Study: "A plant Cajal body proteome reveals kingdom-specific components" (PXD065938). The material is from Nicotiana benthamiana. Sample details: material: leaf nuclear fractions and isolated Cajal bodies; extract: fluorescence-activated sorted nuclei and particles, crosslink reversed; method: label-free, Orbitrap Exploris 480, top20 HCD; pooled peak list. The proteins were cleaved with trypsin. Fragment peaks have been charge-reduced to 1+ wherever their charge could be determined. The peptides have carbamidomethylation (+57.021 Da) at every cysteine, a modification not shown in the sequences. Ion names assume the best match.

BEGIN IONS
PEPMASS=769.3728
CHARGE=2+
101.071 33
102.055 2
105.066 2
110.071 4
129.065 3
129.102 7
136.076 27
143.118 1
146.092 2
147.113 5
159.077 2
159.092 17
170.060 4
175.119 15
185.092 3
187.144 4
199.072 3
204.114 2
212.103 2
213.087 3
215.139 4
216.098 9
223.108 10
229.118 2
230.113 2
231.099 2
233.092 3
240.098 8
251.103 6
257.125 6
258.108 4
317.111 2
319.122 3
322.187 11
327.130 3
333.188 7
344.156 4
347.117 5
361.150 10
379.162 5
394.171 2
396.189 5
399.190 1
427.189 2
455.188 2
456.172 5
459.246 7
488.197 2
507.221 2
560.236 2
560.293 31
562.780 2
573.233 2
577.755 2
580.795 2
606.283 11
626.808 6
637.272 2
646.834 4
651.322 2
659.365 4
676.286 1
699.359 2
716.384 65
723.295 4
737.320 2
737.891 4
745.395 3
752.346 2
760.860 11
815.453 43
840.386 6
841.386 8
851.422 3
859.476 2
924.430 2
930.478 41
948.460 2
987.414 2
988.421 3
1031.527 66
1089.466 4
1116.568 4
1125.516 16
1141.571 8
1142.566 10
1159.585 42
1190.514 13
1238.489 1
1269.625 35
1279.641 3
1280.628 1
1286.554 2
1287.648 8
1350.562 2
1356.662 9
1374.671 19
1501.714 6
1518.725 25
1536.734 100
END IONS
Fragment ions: 175.119 [y1], 322.187 [y2], 459.246 [y3], 560.293 [y4], 659.365 [y5], 716.384 [y6], 815.453 [y7], 930.478 [y8], 1031.527 [y9], 1159.585 [y10], 1287.648 [y11], 1374.671 [y12], 251.103 [b2], 379.162 [b3], 507.221 [b4], 723.295 [b6], 699.359 [y6-17], 1141.571 [y10-18], 1142.566 [y10-17], 1269.625 [y11-18], 1356.662 [y12-18], 233.092 [b2-18], 361.150 [b3-18], 223.108 [a2], 760.860 [precursor-17^2], 212.103 [int. QT-18], 216.098 [int. SQ], 230.113 [int. QT], 257.125 [int. QQ], 344.156 [int. SQQ], 101.071 [imm(Q)], 110.071 [imm(H)], 136.076 [imm(Y)]
Leading candidate: YSQQTDVGVTHFR (confidence 0.99)
Intensity explained: 60%
Bonds covered: 12 of 12
Measured neutral mass: 1536.731 Da